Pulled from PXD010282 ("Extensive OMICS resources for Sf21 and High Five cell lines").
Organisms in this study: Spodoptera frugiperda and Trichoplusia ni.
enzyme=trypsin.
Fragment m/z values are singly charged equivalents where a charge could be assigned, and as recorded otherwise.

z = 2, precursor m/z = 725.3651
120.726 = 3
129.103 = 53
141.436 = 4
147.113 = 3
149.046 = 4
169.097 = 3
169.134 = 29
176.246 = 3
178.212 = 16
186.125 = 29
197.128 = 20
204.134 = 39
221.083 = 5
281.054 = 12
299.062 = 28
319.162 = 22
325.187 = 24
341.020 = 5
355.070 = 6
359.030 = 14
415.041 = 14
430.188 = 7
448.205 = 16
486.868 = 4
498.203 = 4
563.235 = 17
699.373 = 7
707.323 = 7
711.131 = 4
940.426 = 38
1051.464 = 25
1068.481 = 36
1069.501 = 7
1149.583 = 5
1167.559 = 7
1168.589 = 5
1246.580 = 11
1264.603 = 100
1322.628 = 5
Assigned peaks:
- y1 +K, 147.113
- y2 +G, 204.134
- y3 +N[Deamidated], 319.162
- y4 +E, 448.205
- y5 +D, 563.235
- y8 +TLY, 940.426
- y9 +Q, 1068.481
- y10 +V, 1167.559
- y11 +P, 1264.603
- b2 +GK, 186.125
- b11, 1246.580
- y1-18, 129.103
- y4-18, 430.188
- y9-17, 1051.464
- b2-17, 169.097
- PV-28 internal, 169.134
- PV internal, 197.128
- PVQ internal, 325.187
Rank 1: GKPVQTLYDEN[Deamidated]GK, near certain
Mods: deamidation on N11
Calculated monoisotopic mass: 1448.7147 Da
Explained intensity: 75%
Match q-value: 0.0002
Neutral mass: 1448.716 Da
Stretches of unproven order: G1-K2, T6-Y8